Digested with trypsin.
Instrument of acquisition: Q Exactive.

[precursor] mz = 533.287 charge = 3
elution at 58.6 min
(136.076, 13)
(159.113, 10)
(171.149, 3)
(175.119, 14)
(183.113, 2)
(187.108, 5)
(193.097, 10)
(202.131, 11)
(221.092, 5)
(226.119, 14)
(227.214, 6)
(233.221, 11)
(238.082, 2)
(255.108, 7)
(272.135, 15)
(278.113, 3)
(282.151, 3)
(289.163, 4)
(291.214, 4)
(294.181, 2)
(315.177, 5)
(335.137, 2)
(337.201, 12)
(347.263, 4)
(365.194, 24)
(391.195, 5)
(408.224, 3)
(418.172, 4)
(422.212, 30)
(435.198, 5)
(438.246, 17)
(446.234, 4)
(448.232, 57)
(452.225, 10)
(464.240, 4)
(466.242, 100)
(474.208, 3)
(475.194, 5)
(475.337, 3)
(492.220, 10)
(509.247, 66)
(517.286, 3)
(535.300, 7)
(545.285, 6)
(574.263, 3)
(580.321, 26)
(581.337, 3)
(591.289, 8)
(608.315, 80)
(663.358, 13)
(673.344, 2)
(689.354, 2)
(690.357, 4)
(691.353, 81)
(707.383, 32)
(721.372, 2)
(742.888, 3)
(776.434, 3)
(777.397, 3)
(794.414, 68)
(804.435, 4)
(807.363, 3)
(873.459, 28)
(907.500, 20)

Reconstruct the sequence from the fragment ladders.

The precursor at m/z 533.287, charge 3+, has a neutral mass of 1596.839 Da.

y series from the C-terminal end, starting value H2O + H+ (19.018):
y1 175.119: +156.101 = R
y2 289.163: +114.044 = N
y3 452.225: +163.062 = Y
y4 509.247: +57.022 = G
y5 608.315: +99.068 = V
y6 707.383: +99.068 = V
y7 794.414: +87.031 = S
y8 907.500: +113.086 = L/I
Whole peptide (MH+) minus the last y ion: 690.35 = a gap, not read here

b series from the N-terminal end, starting value H+ (1.007):
b1 202.131: +201.124 = G with the terminal +144.10
b2 365.194: +163.063 = Y
b3 466.242: +101.048 = T
b5 691.353: +225.111 = perhaps P + Q (order unknown)
b6 804.435: +113.082 = L/I

Combined: (+144.10)-GYT[225.111 Da]LSVVGYNR. These steps give only the mass of each gap. Each L may be isoleucine.

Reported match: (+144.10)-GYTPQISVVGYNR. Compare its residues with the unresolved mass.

The gap of 225.111 is PQ, calculated 225.111.
Whole peptide: calculated 1596.838 Da, measured 1596.839.

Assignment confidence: 99%
Peak identities: 466.242 b3, 691.353 b5, 608.315 y5, 794.414 y7, 509.247 y4, 448.232 b3-H2O, 707.383 y6, 873.459 b7-H2O, 365.194 b2, 907.500 y8, 438.246 a3, 272.135 y2-NH3, 226.119 int PQ, 175.119 y1, 136.076 immonium Y, 663.358 a5, 337.201 a2, 202.131 b1, 193.097 int GY-CO, 492.220 y4-NH3, 452.225 y3, 159.113 int SV-CO, 591.289 y5-NH3, 545.285 b4-H2O, 187.108 int SV, 435.198 y3-NH3, 221.092 int GY, 690.357 y6-NH3, 804.435 b6, 289.163 y2, 278.113 int YN, 673.344 b5-H2O, 335.137 int GYN